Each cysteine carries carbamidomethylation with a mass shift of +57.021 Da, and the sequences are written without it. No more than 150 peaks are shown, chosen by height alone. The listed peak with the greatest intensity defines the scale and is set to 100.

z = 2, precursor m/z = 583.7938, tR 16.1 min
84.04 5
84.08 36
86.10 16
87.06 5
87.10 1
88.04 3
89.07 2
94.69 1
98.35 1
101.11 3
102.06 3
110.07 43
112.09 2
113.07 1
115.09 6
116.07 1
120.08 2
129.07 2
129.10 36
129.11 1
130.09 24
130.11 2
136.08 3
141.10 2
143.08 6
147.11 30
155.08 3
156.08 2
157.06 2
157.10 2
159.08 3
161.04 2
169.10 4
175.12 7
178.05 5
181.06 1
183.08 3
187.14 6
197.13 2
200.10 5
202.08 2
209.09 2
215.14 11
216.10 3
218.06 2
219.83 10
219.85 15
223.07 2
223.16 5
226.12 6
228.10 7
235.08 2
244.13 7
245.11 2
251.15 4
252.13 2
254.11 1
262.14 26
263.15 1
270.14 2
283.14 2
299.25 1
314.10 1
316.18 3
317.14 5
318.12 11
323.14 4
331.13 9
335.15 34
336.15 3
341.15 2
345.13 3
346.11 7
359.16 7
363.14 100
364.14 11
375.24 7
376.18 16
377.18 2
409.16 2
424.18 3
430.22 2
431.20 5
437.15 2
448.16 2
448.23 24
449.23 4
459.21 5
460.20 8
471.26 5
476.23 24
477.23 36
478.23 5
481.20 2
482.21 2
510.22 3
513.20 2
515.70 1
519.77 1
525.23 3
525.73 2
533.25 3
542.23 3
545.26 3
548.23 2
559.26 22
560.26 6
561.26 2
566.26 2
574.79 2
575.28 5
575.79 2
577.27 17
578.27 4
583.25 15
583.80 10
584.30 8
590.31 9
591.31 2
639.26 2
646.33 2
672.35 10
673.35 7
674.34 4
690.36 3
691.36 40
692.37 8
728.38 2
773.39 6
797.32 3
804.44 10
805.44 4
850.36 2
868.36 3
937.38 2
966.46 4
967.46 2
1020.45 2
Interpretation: (pyro)-QNHITITNDK
How sure: confident
Other candidates: none close
Mods: cyclisation to pyroglutamate on the N-terminus | Elemental formula: C49H79N15O18 | Intensity explained: 75% | Bond coverage: 8 of 9 | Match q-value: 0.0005 | Precursor neutral mass: 1165.573 Da
Interpreted peaks:
- 84.04: a1
- 84.08: immonium K-17
- 86.10: immonium L/I
- 87.06: immonium N
- 87.10: immonium L/I M+1
- 88.04: immonium D
- 101.11: immonium K
- 110.07: immonium H
- 129.10: y1-18
- 130.09: y1-17
- 130.11: y1-18 M+1
- 147.11: y1
- 187.14: internal IT-28
- 197.13: internal IT-18
- 215.14: internal IT
- 216.10: internal TN
- 223.16: internal HI-28
- 244.13: y2-18
- 245.11: y2-17
- 251.15: internal HI
- 262.14: y2
- 316.18: internal TIT
- 331.13: internal TND
- 335.15: a3
- 336.15: a3 M+1
- 345.13: b3-18
- 346.11: b3-17
- 359.16: y3-17
- 363.14: b3
- 364.14: b3 M+1
- 376.18: y3
- 448.23: a4
- 449.23: a4 M+1
- 460.20: y4-17
- 471.26: y8(2+)
- 476.23: b4
- 477.23: y4
- 478.23: y4 M+1
- 519.77: y9-17(2+)
- 559.26: b5-18
- 560.26: b5-18 M+1
- 574.79: precursor-18(2+)
- 575.28: precursor-17(2+)
- 577.27: b5
- 578.27: b5 M+1
- 583.80: precursor(2+)
- 584.30: precursor(2+) M+1
- 590.31: y5
- 591.31: y5 M+1
- 672.35: b6-18
- 673.35: b6-18 M+1
- 674.34: y6-17
- 690.36: b6
- 691.36: y6
- 692.37: y6 M+1
- 773.39: b7-18
- 804.44: y7
- 805.44: y7 M+1

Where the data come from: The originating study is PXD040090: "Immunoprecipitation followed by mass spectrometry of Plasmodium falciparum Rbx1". Species sampled: Plasmodium falciparum 3D7. Conditions of this sample: genotype: episomal PfRbx1-myc expression; treatment: Myc-Trap immunoprecipitation; extract: anti-Myc immunoprecipitate eluate. The digesting enzyme was trypsin. Mass spectrometer: Q Exactive HF. Fragmentation method: HCD.